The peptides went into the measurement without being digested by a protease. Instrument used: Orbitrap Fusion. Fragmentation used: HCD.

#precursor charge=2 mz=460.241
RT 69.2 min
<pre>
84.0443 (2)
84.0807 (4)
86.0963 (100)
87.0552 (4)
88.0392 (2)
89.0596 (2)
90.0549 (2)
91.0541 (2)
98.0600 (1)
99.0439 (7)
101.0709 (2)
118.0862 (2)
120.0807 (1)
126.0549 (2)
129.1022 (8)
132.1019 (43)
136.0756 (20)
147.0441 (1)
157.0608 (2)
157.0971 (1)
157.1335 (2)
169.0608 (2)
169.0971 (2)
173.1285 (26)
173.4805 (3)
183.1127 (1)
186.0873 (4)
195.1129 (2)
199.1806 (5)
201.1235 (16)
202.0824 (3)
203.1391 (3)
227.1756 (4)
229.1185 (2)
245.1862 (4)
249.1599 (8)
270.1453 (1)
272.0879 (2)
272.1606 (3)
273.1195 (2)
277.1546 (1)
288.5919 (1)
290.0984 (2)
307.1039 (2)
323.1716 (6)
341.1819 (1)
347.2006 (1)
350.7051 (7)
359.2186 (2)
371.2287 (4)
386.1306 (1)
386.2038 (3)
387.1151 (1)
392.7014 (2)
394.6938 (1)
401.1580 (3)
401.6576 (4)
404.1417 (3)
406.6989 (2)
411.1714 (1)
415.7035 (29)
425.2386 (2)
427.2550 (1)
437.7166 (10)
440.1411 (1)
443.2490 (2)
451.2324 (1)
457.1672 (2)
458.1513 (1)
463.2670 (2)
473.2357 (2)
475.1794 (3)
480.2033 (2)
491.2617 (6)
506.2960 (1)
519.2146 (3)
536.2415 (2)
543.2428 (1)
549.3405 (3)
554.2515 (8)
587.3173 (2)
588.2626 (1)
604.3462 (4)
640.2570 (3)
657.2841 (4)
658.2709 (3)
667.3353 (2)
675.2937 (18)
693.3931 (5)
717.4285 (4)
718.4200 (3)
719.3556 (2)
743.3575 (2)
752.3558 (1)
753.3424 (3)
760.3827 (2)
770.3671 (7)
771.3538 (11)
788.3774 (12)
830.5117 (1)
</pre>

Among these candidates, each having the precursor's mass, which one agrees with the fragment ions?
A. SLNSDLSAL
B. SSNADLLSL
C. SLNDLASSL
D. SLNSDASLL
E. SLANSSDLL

E (SLANSSDLL).

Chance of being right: 0.99
Interpreted peaks: {"86.0963": "immonium L/I", "87.0552": "immonium N", "88.0392": "immonium D", "132.1019": "y1", "173.1285": "a2", "183.1127": "b2-18", "186.0873": "int(AN)", "201.1235": "b2", "202.0824": "int(NS)", "227.1756": "y2-18", "229.1185": "int(DL)", "245.1862": "y2", "272.0879": "int(SSD-18)", "272.1606": "b3", "273.1195": "int(ANS)", "290.0984": "int(SSD)", "386.2038": "b4", "404.1417": "int(NSSD)", "451.2324": "precursor-18(2+)", "473.2357": "b5", "543.2428": "b6-17", "657.2841": "b7-18", "658.2709": "b7-17", "675.2937": "b7", "719.3556": "y7", "760.3827": "a8", "770.3671": "b8-18", "771.3538": "b8-17", "788.3774": "b8"}